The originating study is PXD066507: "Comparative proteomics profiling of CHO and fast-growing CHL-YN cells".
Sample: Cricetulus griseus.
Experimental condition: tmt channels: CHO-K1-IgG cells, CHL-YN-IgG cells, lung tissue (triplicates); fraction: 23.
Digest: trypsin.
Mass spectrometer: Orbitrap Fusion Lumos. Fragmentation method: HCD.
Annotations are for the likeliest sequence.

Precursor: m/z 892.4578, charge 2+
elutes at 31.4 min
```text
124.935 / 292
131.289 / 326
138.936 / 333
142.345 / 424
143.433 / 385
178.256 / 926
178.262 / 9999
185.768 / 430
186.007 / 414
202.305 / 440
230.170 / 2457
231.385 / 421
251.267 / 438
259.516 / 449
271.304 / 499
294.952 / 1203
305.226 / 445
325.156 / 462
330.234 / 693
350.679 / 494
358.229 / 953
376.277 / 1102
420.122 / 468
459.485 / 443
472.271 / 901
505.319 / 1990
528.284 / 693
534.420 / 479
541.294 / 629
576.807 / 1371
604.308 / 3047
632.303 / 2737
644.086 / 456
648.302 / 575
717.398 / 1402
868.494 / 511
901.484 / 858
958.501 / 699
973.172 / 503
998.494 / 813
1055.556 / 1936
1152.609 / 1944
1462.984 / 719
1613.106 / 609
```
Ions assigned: 376.277 y1+ +K(+229.16) | 505.319 y2+ +E | 717.398 y4+ +PD | 901.484 y6+ +PS | 958.501 y7+ +G | 1055.556 y8+ +P | 528.284 y8++ | 1152.609 y9+ +P | 576.807 y9++ | 358.229 b1+ +(+229.16)-Q | 472.271 b3+ +GG | 632.303 b4+ +C(+57.02) | 330.234 a1+ | 604.308 a4+ | 230.170 intact tag
Shortlist:
1. (+229.16)-QGGC(+57.02)PPGPSPDEK(+229.16) (very high, 99%)
Mods: a TMT 6/10/11-plex tag on the N-terminus, carbamidomethylation on C4 and a TMT 6/10/11-plex tag on K13
Calculated mass: 1782.8976 Da
Error: +1.9 ppm
Share of listed intensity explained: 48%
Backbone bonds with an ion: 9 of 12
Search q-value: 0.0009